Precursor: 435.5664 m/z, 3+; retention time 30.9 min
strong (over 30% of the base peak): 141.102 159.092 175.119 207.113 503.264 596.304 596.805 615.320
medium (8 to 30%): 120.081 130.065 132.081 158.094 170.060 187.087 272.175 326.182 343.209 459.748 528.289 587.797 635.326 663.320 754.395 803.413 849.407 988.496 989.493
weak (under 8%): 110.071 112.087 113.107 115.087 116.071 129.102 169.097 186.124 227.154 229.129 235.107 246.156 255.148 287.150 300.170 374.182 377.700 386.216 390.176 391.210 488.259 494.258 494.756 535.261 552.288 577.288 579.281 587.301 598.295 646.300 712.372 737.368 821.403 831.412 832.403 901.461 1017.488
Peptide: LWSFRSGQPAR
Chance of being right: 0.99
Calculated monoisotopic mass: 1303.6786 Da | Error: -0.9 ppm | Explained intensity: 76% | Cleavages seen: 9 of 10 | Observed mass: 1303.677 Da | Order not shown by the fragments: G7-Q8
Fragment assignments: 175.12: y1; 246.16: y2; 343.21: y3; 528.29: y5; 615.32: y6; 386.22: y7++; 459.75: y8++; 503.26: y9++; 596.30: y10++; 300.17: b2; 158.09: y1-NH3; 229.13: y2-NH3; 326.18: y3-NH3; 598.30: y6-NH3; 754.40: y7-NH3; 377.70: y7-NH3++; 901.46: y8-NH3; 988.50: y9-NH3; 494.26: y9-H2O++; 494.76: y9-NH3++; 587.30: y10-H2O++; 587.80: y10-NH3++; 272.18: a2; 141.10: int PA-CO; 169.10: int PA; 207.11: int SF-CO; 235.11: int SF; 391.21: int SFR; 577.29: int WSFR; 112.09: Imm-R-NH3; 120.08: Imm-F; 159.09: Imm-W; 596.81: y10++ M+1; 989.49: y9-NH3 M+1

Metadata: Conditions of this sample: run type: standard. Ions fragmented via HCD. Source: synthetic peptides.